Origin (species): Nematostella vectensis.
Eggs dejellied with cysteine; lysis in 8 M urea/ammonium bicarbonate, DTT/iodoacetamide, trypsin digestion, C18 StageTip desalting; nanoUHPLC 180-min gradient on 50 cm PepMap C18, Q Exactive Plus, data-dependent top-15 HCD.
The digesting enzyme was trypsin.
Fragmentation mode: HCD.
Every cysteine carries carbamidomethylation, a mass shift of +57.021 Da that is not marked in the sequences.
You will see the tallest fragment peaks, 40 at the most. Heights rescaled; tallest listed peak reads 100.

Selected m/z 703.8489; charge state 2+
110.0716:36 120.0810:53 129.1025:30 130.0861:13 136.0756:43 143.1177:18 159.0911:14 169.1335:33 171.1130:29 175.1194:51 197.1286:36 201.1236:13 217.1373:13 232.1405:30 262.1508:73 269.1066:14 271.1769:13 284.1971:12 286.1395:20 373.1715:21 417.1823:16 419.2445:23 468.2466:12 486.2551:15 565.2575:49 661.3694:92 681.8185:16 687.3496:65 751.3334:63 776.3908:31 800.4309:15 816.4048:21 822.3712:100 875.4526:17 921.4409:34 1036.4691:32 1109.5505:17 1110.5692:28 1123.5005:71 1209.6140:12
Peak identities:
  175.12 y1 +R
  262.15 y2 +S
  565.26 y5 +STD
  751.33 y6 +W
  822.37 y7 +A
  921.44 y8 +V
  1036.47 y9 +D
  1123.50 y10 +S
  171.11 b2 +LG
  284.20 b3 +I
  486.26 b5 +SD
  468.25 b5-H2O
  143.12 a2
  201.12 int IS
  286.14 int DVA
  373.17 int GISD
  159.09 imm(W)
Top candidate: LGISDVAWSTDSR
Assignment confidence: 99%
Modifications: none | Elemental formula: C60H95N17O22 | Error: -0.4 ppm | Bonds covered: 9 of 12 | From protein: WDR5-like beta-propeller domain-containing protein (NEMVEDRAFT_v1g237480, A7SSL6) | Species: Nematostella vectensis | Precursor neutral mass: 1405.683 Da | Residues whose order the peaks leave open: L1-G2, S9-D11